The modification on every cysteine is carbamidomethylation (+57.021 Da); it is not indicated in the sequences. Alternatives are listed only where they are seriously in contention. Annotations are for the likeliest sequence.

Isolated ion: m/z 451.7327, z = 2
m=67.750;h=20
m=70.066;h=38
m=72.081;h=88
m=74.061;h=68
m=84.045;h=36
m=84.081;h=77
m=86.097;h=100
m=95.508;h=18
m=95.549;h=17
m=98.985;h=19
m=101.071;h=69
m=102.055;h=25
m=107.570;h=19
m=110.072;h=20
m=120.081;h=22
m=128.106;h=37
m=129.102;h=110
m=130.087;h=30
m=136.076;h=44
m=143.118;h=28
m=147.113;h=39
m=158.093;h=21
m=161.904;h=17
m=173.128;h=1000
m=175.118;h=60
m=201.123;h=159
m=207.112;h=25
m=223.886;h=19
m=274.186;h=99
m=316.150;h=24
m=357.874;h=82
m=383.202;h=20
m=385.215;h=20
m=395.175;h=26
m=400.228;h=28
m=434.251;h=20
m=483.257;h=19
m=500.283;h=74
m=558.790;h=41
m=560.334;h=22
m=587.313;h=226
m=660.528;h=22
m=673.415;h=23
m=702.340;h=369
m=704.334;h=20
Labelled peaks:
m/z 70.07: imm P
m/z 72.08: imm V
m/z 74.06: a1
m/z 84.05: imm E-H2O
m/z 102.06: imm E
m/z 158.09: y1-NH3
m/z 173.13: a2
m/z 175.12: y1
m/z 201.12: b2
m/z 274.19: y2
m/z 316.15: b3
m/z 385.22: y3-H2O
m/z 483.26: y4-NH3
m/z 500.28: y4
m/z 587.31: y5
m/z 702.34: y6
Rank 1: TVDSPEVR (near certain)
Modifications: none
Elemental formula: C37H63N11O15
Monoisotopic mass: 901.4505 Da
Cleavages seen: 5 of 7
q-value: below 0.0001
Protein: Enoyl-CoA hydratase/3-hydroxyacyl-CoA dehydrogenase (BATR1942_14340, A0ABM5M0Z0)
Position in protein: 51-58
Taxon: Bacillus atrophaeus
Order not shown by the fragments: T1-V2, P5-E6

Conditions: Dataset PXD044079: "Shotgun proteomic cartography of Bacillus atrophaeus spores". organism=Bacillus atrophaeus ATCC 9372. Sample conditions: strain: ATCC 9372; material: spores; extract: SDS-PAGE single band, trypsin digest. The sample was digested using trypsin. MS instrument: Q Exactive HF.